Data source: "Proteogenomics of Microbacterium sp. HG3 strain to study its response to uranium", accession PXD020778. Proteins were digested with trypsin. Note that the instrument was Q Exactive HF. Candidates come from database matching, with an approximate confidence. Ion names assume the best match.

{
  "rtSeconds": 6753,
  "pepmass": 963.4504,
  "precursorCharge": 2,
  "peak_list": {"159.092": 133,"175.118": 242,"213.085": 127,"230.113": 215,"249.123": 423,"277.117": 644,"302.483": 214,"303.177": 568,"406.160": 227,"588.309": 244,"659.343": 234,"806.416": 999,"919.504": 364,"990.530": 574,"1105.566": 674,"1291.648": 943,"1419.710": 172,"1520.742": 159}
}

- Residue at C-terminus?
  R, arginine.

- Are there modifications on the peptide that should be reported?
  None to report.

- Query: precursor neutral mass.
  Multiplying (m/z − 1.00728) by 2 gives a neutral mass of 1924.886 Da.

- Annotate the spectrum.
  immonium W (159.092), y1 (175.118), int TQ (230.113), a2 (249.123), b2 (277.117), y3 (303.177), b3 (406.160), y6 (588.309), y7 (659.343), y8 (806.416), y9 (919.504), y10 (990.530), y11 (1105.566), y12 (1291.648), y13 (1419.710), y14 (1520.742)

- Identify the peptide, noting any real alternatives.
  FEETQWDAIFAGLDAGR
Confidence: 90%

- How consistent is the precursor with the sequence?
  The m/z should be 963.4550 in theory, so the error is -4.8 ppm.